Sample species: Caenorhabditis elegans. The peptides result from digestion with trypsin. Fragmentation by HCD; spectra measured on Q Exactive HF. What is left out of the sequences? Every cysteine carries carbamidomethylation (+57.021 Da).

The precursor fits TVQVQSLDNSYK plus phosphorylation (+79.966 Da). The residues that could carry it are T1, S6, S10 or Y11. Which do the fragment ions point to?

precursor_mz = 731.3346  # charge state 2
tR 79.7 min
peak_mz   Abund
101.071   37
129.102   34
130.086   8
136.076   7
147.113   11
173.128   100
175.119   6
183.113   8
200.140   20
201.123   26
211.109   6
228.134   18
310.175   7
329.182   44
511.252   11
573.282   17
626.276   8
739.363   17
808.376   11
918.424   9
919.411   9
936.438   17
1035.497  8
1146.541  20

Checked against y4 at 511.252, y5 at 626.276 and y6 at 739.363: S6 fits, no fit for S10. It is S6, and not T1, that fits b2 at 201.123 and b3 at 329.182. There is a fit between y4 at 511.252, y5 at 626.276 and y6 at 739.363 and S6, and none between y4 at 511.252, y5 at 626.276 and y6 at 739.363 and Y11. Modified at S6: TVQVQS[Phospho]LDNSYK.

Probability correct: 0.99
Assignments: y1 (147.113), y2 (310.175), y4 (511.252), y5 (626.276), y6 (739.363), b2 (201.123), b3 (329.182), y1-H2O (129.102), y1-NH3 (130.086), y7-H3PO4 (808.376), y8-H3PO4 (936.438), b2-H2O (183.113), a2 (173.128), int VQ-CO (200.140), int VQ (228.134), imm. Q (101.071), imm. Y (136.076)